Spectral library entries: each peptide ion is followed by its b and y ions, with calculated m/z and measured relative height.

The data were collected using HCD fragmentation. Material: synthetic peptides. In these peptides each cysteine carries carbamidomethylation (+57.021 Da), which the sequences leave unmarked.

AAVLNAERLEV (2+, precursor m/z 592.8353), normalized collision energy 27
830.4366 <100> <y7>
943.5208 <72> <y8>
242.1499 <56> <b3>
716.3937 <33> <y6>
645.3566 <20> <y5>
143.0815 <14> <b2>
1042.5891 <14> <y9>
938.5418 <12> <b9>
825.4577 <9> <b8>
1067.5844 <8> <b10>
413.2325 <8> <b8++>
355.2340 <8> <b4>
118.0863 <7> <y1>
516.3140 <7> <y4>
534.2958 <4> <b10++>
472.2640 <3> <y8++>
540.3140 <3> <b6>
469.2769 <2> <b5>
247.1288 <2> <y2>
521.7982 <2> <y9++>

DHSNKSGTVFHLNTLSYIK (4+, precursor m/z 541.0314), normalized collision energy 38
253.0931 <100> <b2>
147.1128 <86> <y1>
838.4669 <33> <y7>
510.2922 <27> <y4>
260.1969 <25> <y2>
724.4240 <23> <y6>
605.7836 <22> <b11++>
719.3471 <20> <b13++>
340.1252 <20> <b3>
951.5510 <16> <y8>
618.3428 <16> <y10++>
662.3256 <14> <b12++>
423.2602 <13> <y3>
479.9005 <11> <b13+++>
544.8086 <9> <y9++>
1088.6099 <9> <y9>
582.2631 <9> <b5>
623.3763 <9> <y5>
454.1681 <8> <b4>

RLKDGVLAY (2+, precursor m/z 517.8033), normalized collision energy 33
182.0812 <100> <y1>
253.1183 <65> <y2>
669.4042 <65> <b6>
782.4883 <55> <b7>
513.3143 <31> <b4>
853.5254 <27> <b8>
427.2664 <22> <b8++>
391.7478 <19> <b7++>
570.3358 <17> <b5>
398.2874 <13> <b3>
335.2057 <11> <b6++>
366.2024 <5> <y3>
270.1924 <5> <b2>
285.6715 <2> <b5++>
257.1608 <1> <b4++>

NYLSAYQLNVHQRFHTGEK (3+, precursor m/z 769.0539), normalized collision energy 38
147.1128 <100> <y1>
278.1135 <96> <b2>
434.2245 <95> <y4>
1139.5704 <86> <y9>
1352.6818 <84> <y11>
391.1976 <71> <b3>
874.4530 <67> <y7>
957.9821 <62> <y16++>
1465.7659 <56> <y12>
1002.5115 <55> <y8>
571.2834 <48> <y5>
1014.5241 <46> <y17++>
333.1768 <42> <y3>
733.3866 <37> <y12++>
570.2889 <28> <y9++>
1238.6389 <26> <y10>
914.4661 <23> <y15++>
878.9475 <22> <y14++>

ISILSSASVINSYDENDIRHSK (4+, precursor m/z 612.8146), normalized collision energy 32
739.3369 <100> <y12++>
682.3155 <50> <y11++>
795.8790 <44> <y13++>
201.1234 <34> <b2>
638.7994 <26> <y10++>
147.1128 <17> <y1>
557.2678 <15> <y9++>
1011.4798 <14> <y18++>
499.7543 <13> <y8++>
371.2037 <12> <y3>
888.9292 <12> <y15++>
527.3049 <12> <y4>
314.2074 <11> <b3>
640.3889 <11> <y5>
845.4132 <10> <y14++>
1113.5283 <9> <y9>
924.4478 <9> <y16++>
998.5014 <8> <y8>
234.1448 <7> <y2>
427.2915 <6> <b4>
712.3503 <5> <y19+++>
759.4247 <5> <b8>
1276.5917 <4> <y10>
435.2330 <3> <y7++>
320.6981 <3> <y5++>

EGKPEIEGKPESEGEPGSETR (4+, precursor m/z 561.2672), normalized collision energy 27
323.6614 <100> <y6++>
646.3155 <35> <y6>
798.8730 <30> <b15++>
549.2627 <13> <y5>
734.3517 <8> <b14++>
187.0713 <6> <b2>
492.2412 <6> <y4>
315.1663 <5> <b3>
705.8410 <5> <b13++>
641.3197 <3> <b12++>
405.2092 <3> <y3>
730.3366 <3> <y14++>
654.3457 <2> <b6>
783.3883 <2> <b7>